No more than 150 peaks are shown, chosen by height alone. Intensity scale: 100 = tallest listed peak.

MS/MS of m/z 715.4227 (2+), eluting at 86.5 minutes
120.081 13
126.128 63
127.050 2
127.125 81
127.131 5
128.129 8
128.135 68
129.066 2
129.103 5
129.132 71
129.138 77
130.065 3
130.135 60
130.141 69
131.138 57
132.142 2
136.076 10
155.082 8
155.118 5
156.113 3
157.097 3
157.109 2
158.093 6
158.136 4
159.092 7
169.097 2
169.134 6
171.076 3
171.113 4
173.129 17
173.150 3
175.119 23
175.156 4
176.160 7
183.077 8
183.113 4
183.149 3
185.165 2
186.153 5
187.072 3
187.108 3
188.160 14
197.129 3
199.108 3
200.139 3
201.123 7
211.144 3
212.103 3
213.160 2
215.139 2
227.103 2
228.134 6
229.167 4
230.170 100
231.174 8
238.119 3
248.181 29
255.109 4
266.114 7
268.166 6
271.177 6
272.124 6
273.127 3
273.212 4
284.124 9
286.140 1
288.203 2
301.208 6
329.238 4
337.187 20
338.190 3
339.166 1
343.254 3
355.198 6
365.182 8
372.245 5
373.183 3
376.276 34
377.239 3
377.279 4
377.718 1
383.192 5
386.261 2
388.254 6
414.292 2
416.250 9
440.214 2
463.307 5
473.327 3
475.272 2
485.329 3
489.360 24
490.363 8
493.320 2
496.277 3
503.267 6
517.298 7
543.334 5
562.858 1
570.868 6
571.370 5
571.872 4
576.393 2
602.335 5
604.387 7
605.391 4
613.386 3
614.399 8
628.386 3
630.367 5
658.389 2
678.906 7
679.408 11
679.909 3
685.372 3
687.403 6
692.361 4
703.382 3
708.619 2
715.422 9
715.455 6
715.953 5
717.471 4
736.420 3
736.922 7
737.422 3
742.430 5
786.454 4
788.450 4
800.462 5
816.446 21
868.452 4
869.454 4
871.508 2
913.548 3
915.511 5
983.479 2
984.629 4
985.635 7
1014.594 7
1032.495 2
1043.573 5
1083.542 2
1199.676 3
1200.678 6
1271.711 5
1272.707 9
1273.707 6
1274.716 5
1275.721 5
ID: [+229.1629]-WTLGEVQVLR
Posterior probability: 0.99
Also possible: none
PTMs: a TMT 6/10/11-plex tag on the N-terminus
Formula: C63[13C]4H109N16[15N]O17
Share of listed intensity explained: 57%
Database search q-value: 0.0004
From protein: Protein FAM234A (Fam234a, Q8C0Z1)
Location: 365-374
Taxon: Mus musculus
Neutral mass: 1428.831 Da
Order taken from the database: none
Assignments:
| m/z | ion |
|---|---|
| 175.119 | y1 |
| 288.203 | y2 |
| 614.399 | y5 |
| 800.462 | y7 |
| 913.548 | y8 |
| 1014.594 | y9 |
| 416.250 | b1 |
| 517.298 | b2 |
| 687.403 | b4 |
| 816.446 | b5 |
| 915.511 | b6 |
| 1043.573 | b7 |
| 157.109 | y1-H2O |
| 158.093 | y1-NH3 |
| 271.177 | y2-NH3 |
| 388.254 | a1 |
| 788.450 | a5 |
| 715.422 | p^2 |
| 159.092 | imm(W) |
| 230.170 | whole tag |
| 126.128 | tag reporter |
| 127.125 | tag reporter |
| 127.131 | tag reporter |
| 128.129 | tag reporter |
| 128.135 | tag reporter |
| 129.132 | tag reporter |
| 129.138 | tag reporter |
| 130.135 | tag reporter |
| 130.141 | tag reporter |
| 131.138 | tag reporter |
| 132.142 | tag reporter+i |
| 231.174 | whole tag+i |
Probably mixed in: [+229.1629]-AALQELLSK[+229.1629] (2+), giving b2 372.245, y1 376.276, y2 463.307, b3 485.329, y3 576.393, b4 613.386, b5 742.430

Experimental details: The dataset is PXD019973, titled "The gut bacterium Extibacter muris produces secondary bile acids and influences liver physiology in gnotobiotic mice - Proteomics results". The biological source of the sample is Mus musculus. Recorded for this sample: material: liver. The protease used was trypsin. Analysis was carried out on Q Exactive HF.